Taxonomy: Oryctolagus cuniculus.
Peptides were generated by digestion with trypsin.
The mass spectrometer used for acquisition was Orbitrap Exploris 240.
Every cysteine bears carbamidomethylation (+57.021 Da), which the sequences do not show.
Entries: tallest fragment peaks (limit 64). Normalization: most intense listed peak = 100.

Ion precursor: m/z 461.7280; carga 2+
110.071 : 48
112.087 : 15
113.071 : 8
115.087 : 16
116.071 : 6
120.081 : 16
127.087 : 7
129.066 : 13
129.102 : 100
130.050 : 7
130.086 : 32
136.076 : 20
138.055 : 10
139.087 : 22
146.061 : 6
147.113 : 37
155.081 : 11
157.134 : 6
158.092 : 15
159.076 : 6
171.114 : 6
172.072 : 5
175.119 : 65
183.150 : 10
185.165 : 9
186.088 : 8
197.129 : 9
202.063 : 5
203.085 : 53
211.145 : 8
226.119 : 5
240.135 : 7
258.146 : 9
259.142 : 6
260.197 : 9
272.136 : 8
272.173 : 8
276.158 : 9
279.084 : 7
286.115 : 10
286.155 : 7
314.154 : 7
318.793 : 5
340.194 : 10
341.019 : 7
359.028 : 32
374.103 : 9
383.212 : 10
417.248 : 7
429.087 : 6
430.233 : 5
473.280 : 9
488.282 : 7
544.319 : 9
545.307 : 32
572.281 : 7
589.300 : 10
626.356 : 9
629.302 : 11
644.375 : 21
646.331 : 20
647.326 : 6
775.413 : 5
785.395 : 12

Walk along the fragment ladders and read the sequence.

At charge 2+, a precursor m/z of 461.7280 gives a neutral mass of 921.441 Da.

For the y series, read from the C-terminus and start from water plus a proton (19.018):
y1 147.113: +128.095 = K
y2 260.197: +113.084 = L/I
y4 488.282: +228.085 = a mass that would fit M + P, or N + N
y5 545.307: +57.025 = G
y6 644.375: +99.068 = V
y7 775.413: +131.038 = M
From the end of the y ladder to the whole peptide (MH+): 147.04 = M(+15.99)

The steps fix M[+15.9949]MVG{228.085}LK, where a mass stands for residues that they leave open. Any L could be I.

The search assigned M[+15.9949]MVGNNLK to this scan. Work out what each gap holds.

The gap of 228.085 is NN, calculated 228.086.
Total: 921.441 Da calculated, 921.441 Da from the precursor.

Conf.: 0.90
Not ruled out: MM[+15.9949]VGNNLK [0.05]
Assignments for the first candidate: 147.113 = y1; 260.197 = y2; 488.282 = y4; 545.307 = y5; 644.375 = y6; 775.413 = y7; 279.084 = b2; 129.102 = y1-H2O; 130.086 = y1-NH3; 314.154 = b3-CH4SO